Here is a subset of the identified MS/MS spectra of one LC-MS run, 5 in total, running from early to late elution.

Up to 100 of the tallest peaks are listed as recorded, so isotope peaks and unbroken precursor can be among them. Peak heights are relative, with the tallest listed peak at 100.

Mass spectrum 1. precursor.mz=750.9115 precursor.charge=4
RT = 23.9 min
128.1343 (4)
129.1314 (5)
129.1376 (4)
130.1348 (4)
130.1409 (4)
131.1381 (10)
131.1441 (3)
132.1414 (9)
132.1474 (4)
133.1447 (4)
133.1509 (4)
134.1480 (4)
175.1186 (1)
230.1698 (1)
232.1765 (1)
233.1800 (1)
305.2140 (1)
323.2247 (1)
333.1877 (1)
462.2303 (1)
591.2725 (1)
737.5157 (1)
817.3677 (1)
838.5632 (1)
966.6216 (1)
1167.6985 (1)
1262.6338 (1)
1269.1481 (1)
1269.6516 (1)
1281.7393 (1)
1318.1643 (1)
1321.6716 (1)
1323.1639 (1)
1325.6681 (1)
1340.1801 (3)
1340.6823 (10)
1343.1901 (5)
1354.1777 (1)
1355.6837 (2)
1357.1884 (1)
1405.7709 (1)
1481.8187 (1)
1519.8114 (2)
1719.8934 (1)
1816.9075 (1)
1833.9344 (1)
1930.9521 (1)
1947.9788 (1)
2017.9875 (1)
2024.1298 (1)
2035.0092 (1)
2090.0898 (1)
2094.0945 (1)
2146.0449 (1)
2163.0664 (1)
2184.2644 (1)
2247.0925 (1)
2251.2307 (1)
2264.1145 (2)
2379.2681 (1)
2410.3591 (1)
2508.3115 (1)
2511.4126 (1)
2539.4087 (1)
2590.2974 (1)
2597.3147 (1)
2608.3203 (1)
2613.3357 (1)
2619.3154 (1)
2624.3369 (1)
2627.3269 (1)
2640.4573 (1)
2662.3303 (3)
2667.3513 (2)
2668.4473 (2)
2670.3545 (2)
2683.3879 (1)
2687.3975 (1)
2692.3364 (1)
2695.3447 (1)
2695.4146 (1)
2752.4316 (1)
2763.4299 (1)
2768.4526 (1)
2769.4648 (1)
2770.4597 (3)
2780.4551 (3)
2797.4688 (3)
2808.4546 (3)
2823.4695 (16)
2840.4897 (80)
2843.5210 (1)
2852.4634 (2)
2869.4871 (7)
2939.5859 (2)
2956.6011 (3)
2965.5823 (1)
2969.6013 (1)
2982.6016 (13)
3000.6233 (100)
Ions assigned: prec = 3000.6233, reporter ion = 131.1381, reporter ion = 132.1414, reporter ion = 129.1314, reporter ion = 128.1343, reporter ion = 130.1409, reporter ion = 132.1474, reporter ion = 133.1447, reporter ion = 134.1480, reporter ion = 130.1348, reporter ion = 129.1376, reporter ion = 133.1509, reporter ion = 131.1441, y10 = 1519.8114, y17 = 2264.1145, b15 = 2668.4473, y7 = 817.3677, y15 = 2035.0092, y3 = 333.1877, b11 = 2184.2644, b14 = 2539.4087, y5 = 591.2725, y1 = 175.1186, b13 = 2410.3591, b1 = 737.5157, y16 = 2163.0664, y4 = 462.2303, b8 = 1481.8187, b3 = 966.6216, y13 = 1833.9344, y14 = 1947.9788, y12 = 1719.8934, a15 = 2640.4573, y17-NH3 = 2247.0925, y16-NH3 = 2146.0449, y13-NH3 = 1816.9075, y15-NH3 = 2017.9875, y14-NH3 = 1930.9521, intact tag = 305.2140, b2 = 838.5632, b6 = 1281.7393, a14 = 2511.4126, y9 = 1405.7709, b5 = 1167.6985
Putative IDs:
1. [TMTpro]-K[TMTpro]TQSNNAENK[TMTpro]RPEEETGR 90%
Mods: a TMTpro tag on the N-terminus, a TMTpro tag on K1 and a TMTpro tag on K10; Theoretical neutral mass: 2999.6206 Da; Precursor error: -1.2 ppm; Backbone bonds with an ion: 13 of 17; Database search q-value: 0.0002; Protein match: Serine/threonine-protein kinase MARK2 (Mark2, O08679)

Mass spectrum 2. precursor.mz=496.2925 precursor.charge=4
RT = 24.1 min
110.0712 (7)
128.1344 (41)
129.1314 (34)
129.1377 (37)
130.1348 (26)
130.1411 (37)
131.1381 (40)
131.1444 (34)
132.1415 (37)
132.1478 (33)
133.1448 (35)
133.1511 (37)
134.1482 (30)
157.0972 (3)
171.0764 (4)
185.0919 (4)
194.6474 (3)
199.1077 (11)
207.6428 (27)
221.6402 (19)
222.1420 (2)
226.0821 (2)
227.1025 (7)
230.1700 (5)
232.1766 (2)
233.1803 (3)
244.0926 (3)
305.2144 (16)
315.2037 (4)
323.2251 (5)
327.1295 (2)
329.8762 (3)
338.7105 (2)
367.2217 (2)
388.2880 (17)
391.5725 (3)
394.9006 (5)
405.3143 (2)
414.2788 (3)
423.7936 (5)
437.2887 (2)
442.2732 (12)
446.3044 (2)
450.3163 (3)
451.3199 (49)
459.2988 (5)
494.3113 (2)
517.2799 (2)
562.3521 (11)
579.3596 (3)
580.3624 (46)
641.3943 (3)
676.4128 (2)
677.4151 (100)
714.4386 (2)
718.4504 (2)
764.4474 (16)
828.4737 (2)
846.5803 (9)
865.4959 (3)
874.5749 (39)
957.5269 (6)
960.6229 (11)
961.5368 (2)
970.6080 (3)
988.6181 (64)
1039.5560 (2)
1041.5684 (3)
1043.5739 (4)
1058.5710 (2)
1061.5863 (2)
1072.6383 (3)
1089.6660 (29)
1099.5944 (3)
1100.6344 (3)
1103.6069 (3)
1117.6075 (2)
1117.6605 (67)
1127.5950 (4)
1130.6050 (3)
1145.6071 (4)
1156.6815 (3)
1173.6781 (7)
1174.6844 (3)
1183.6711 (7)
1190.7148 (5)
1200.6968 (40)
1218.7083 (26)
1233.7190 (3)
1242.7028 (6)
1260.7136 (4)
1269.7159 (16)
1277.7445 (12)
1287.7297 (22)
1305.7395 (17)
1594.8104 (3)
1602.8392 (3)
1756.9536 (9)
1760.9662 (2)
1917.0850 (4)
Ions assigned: y3 = 677.4151, b4 = 1117.6605, b3 = 988.6181, y1 = 451.3199, y2 = 580.3624, reporter ion = 128.1344, b5-H2O = 1200.6968, reporter ion = 131.1381, b2 = 874.5749, reporter ion = 130.1411, reporter ion = 133.1511, reporter ion = 132.1415, reporter ion = 129.1377, reporter ion = 133.1448, reporter ion = 129.1314, reporter ion = 131.1444, reporter ion = 132.1478, reporter ion = 134.1482, a4 = 1089.6660, b5 = 1218.7083, reporter ion = 130.1348, b6-H2O = 1287.7297, b1^2+ = 221.6402, b6 = 1305.7395, intact tag = 305.2144, y4 = 764.4474, a6 = 1277.7445, b1 = 442.2732, internal PE-CO = 199.1077, a3 = 960.6229, y2-H2O = 562.3521, a2 = 846.5803, immonium H = 110.0712, internal PE = 227.1025, a5 = 1190.7148, internal SP = 185.0919, internal SP-CO = 157.0972, a1 = 414.2788, b4-NH3 = 1100.6344, y5 = 865.4959, b3-H2O = 970.6080, internal NE = 244.0926, b1^2+ M+1 = 222.1420, internal NE-H2O = 226.0821
Putative IDs:
1. [TMTpro]-HK[TMTpro]NETSPEK[TMTpro] 99%
Mods: a TMTpro tag on the N-terminus, a TMTpro tag on K2 and a TMTpro tag on K9; Theoretical neutral mass: 1981.1414 Da; Precursor error: -0.3 ppm; Backbone bonds with an ion: 8 of 8; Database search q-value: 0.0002

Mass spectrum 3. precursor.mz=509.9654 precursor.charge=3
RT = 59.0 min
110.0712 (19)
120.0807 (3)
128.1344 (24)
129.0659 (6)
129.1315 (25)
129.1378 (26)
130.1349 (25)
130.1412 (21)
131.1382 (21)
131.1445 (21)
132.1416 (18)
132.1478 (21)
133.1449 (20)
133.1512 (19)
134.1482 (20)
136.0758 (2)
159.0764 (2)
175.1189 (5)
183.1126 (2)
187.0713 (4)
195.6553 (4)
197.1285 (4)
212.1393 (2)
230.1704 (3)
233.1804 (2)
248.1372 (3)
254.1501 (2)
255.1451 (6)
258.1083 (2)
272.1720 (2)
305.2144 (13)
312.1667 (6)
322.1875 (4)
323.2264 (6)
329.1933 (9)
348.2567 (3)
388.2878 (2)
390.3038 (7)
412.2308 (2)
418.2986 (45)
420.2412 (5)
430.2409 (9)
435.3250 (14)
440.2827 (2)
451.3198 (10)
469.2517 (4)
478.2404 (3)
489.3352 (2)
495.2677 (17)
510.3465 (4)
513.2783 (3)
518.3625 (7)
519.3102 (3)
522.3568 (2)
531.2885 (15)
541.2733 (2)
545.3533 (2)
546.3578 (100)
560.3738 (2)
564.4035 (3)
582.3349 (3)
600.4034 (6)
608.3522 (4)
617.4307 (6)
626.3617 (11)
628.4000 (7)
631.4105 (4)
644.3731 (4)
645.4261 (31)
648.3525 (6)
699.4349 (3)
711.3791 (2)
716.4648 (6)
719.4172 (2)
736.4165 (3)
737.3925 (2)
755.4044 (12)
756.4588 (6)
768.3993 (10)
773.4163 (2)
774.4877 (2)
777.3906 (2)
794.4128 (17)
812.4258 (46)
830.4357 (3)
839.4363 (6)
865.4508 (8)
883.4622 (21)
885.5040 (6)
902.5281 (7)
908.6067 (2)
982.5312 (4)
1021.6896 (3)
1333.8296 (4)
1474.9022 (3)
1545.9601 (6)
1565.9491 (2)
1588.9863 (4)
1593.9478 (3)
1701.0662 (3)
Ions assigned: b2 = 546.3578, y4 = 812.4258, b1 = 418.2986, b3 = 645.4261, reporter ion = 129.1378, reporter ion = 130.1349, reporter ion = 129.1315, reporter ion = 128.1344, reporter ion = 131.1382, y5 = 883.4622, reporter ion = 131.1445, reporter ion = 130.1412, reporter ion = 132.1478, reporter ion = 134.1482, reporter ion = 133.1449, reporter ion = 133.1512, reporter ion = 132.1416, y4-H2O = 794.4128, intact tag = 305.2144, y1 = 451.3198, y5-H2O = 865.4508, a2 = 518.3625, b3-NH3 = 628.4000, a1 = 390.3038, b4 = 716.4648, a3 = 617.4307, y6 = 982.5312, b4-NH3 = 699.4349
Putative IDs:
1. [TMTpro]-IQVANC[Carbamidomethyl]SK[TMTpro] 95%
Mods: a TMTpro tag on the N-terminus, carbamidomethylation on C6 and a TMTpro tag on K8; Theoretical neutral mass: 1526.8736 Da; Precursor error: +0.5 ppm; Backbone bonds with an ion: 5 of 7; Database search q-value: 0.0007

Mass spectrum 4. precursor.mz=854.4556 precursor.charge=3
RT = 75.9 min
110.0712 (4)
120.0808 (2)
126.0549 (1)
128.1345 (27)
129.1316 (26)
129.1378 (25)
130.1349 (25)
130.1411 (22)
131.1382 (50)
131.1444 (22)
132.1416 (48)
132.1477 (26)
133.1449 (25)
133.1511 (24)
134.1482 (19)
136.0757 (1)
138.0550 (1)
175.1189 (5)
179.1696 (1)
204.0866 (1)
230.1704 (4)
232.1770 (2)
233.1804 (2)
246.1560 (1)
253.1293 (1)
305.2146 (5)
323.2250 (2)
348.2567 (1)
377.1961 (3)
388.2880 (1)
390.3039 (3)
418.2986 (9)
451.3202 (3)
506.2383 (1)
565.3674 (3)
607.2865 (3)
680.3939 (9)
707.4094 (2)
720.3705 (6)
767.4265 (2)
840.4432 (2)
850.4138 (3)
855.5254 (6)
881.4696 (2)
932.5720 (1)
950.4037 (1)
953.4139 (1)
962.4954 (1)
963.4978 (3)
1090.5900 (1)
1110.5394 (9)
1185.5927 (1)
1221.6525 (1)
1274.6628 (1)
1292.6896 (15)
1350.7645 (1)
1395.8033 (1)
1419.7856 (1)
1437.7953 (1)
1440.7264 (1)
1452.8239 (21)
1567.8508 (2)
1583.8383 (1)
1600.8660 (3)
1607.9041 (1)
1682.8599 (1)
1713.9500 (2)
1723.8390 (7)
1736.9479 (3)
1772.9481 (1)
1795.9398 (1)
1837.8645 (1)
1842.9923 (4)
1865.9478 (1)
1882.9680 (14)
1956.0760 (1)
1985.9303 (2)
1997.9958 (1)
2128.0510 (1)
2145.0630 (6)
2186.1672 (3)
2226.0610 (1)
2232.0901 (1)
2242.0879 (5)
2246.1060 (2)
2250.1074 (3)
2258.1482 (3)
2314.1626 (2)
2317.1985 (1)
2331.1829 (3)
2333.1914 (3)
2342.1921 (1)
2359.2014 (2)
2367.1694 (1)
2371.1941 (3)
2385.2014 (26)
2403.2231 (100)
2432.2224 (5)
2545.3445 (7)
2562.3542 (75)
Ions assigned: reporter ion = 131.1382, reporter ion = 132.1416, reporter ion = 128.1345, reporter ion = 129.1316, reporter ion = 132.1477, reporter ion = 133.1449, reporter ion = 129.1378, reporter ion = 130.1349, reporter ion = 133.1511, reporter ion = 131.1444, reporter ion = 130.1411, reporter ion = 134.1482, b3 = 680.3939, b1 = 418.2986, b7 = 1110.5394, y6 = 720.3705, y1 = 175.1189, intact tag = 305.2146, y3 = 377.1961, a1 = 390.3039, y5 = 607.2865, b2 = 565.3674, immonium F = 120.0808, b4 = 767.4265, b5 = 881.4696, y8 = 962.4954, y4 = 506.2383, y2 = 246.1560
Putative IDs:
1. [TMTpro]-LFDSNNDGK[TMTpro]LELTEMAR 90%
Mods: a TMTpro tag on the N-terminus and a TMTpro tag on K9; Theoretical neutral mass: 2560.3452 Da; Precursor error: -0.1 ppm; Backbone bonds with an ion: 13 of 16; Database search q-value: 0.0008; Protein match: Calbindin (Calb1, P07171)

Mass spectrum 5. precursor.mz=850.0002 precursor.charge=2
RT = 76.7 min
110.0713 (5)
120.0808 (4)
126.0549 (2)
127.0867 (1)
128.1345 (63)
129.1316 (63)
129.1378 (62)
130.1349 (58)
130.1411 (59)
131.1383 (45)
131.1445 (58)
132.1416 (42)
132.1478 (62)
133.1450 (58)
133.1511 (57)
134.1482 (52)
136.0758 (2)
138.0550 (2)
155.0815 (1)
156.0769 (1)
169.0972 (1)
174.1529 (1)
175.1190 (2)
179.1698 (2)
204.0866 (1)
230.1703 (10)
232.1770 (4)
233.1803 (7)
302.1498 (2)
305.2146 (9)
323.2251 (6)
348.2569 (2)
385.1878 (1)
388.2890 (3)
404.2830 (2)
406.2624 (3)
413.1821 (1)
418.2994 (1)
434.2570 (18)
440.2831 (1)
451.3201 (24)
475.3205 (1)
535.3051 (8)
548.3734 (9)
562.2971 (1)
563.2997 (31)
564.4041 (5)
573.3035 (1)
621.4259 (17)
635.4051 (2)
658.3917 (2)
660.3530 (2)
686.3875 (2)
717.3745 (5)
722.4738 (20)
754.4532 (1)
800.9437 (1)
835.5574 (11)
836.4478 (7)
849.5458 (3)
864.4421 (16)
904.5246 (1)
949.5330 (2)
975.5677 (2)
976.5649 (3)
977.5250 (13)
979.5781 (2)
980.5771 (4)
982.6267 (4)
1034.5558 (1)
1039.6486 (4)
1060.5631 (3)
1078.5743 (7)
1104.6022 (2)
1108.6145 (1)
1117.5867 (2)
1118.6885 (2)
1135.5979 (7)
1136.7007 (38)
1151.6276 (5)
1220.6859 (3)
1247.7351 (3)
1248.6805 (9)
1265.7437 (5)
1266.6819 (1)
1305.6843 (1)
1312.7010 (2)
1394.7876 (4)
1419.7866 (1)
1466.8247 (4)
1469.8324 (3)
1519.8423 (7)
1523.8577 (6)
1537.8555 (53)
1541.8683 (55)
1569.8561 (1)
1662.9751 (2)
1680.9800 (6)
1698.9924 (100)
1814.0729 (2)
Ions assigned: prec = 1698.9924, reporter ion = 128.1345, reporter ion = 129.1316, reporter ion = 129.1378, reporter ion = 132.1478, reporter ion = 130.1411, reporter ion = 131.1445, reporter ion = 130.1349, reporter ion = 133.1450, reporter ion = 133.1511, reporter ion = 134.1482, reporter ion = 131.1383, reporter ion = 132.1416, y8 = 1136.7007, b2 = 563.2997, y1 = 451.3201, y4 = 722.4738, b1 = 434.2570, y3 = 621.4259, b5 = 864.4421, b6 = 977.5250, y5 = 835.5574, intact tag = 305.2146, b9 = 1248.6805, a2 = 535.3051, b8 = 1135.5979, b7 = 1078.5743, a5 = 836.4478, y9 = 1265.7437, y2 = 564.4041, b4 = 717.3745, y7 = 1039.6486, immonium F = 120.0808, y6 = 982.6267, a9 = 1220.6859, y9-H2O = 1247.7351, b7-H2O = 1060.5631, a1 = 406.2624, b8-H2O = 1117.5867, a6 = 949.5330, y8-H2O = 1118.6885, b3 = 660.3530, internal PGF = 302.1498, internal PG = 155.0815, internal PGFLTG = 573.3035, internal PG-CO = 127.0867
Putative IDs:
1. [TMTpro]-EEPGFLTGLK[TMTpro] 99%
Mods: a TMTpro tag on the N-terminus and a TMTpro tag on K10; Theoretical neutral mass: 1697.9849 Da; Precursor error: +0.5 ppm; Backbone bonds with an ion: 9 of 9; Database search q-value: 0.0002; Protein match: HECT domain E3 ubiquitin protein ligase 4 (Hectd4, A0A8I5ZZM0)

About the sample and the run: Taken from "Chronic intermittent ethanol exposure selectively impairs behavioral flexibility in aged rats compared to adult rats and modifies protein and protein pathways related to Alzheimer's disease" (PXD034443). Origin (species): Rattus norvegicus. Experimental condition: material: hippocampus; time: aged (70 weeks old at start); tmt mix: ethanol gavage and water gavage rats; fraction: 4. Protein cleavage by trypsin. Data acquired on Q Exactive HF.